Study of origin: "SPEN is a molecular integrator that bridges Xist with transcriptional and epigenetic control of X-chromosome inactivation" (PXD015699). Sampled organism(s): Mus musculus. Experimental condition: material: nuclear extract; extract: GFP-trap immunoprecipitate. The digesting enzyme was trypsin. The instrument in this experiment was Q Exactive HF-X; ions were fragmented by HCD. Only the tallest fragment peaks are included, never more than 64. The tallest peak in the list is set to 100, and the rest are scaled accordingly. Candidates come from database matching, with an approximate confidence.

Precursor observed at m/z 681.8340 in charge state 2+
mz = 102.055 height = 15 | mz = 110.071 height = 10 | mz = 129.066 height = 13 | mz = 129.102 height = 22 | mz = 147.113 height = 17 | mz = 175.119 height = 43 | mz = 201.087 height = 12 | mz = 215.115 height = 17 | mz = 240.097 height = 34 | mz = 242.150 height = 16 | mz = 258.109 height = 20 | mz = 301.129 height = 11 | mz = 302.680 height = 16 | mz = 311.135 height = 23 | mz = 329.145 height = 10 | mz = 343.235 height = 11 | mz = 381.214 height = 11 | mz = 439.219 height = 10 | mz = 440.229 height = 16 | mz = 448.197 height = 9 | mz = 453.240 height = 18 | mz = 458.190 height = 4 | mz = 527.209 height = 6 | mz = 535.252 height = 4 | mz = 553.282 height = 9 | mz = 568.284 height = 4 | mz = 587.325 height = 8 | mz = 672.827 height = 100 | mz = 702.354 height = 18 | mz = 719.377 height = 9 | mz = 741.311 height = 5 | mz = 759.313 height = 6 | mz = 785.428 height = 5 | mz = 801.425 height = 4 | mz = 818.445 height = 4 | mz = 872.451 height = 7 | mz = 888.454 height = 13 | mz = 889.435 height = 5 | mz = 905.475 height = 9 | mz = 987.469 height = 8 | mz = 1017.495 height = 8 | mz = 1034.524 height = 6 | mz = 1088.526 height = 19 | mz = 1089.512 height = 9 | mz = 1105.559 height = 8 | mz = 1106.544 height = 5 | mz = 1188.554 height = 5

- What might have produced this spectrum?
  EQAESVDSSRVR [almost certain, 99%]

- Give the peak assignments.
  {"672.83": "prec-H2O++", "175.12": "y1", "240.10": "b2-H2O", "311.14": "b3-H2O", "258.11": "b2", "1088.53": "y10-NH3", "702.35": "y6-NH3", "453.24": "y8++", "102.06": "a1", "888.45": "y8-NH3", "201.09": "internal AE", "329.15": "b3", "553.28": "y10++", "719.38": "y6", "905.48": "y8", "1105.56": "y10", "587.33": "y5-NH3", "1017.50": "y9-NH3", "759.31": "b7", "1034.52": "y9", "527.21": "b5-H2O", "1188.55": "b11", "741.31": "b7-H2O", "801.43": "y7-NH3", "458.19": "b4", "818.45": "y7"}

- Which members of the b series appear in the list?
  b2, b3, b4, b7 and b11.

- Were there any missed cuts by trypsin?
  1 (after R10).

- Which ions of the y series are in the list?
  y1, y6, y7, y8, y9 and y10.

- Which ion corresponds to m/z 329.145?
  Peak m/z 329.145 -> b3: the first 3 residues (EQA), charge 1+.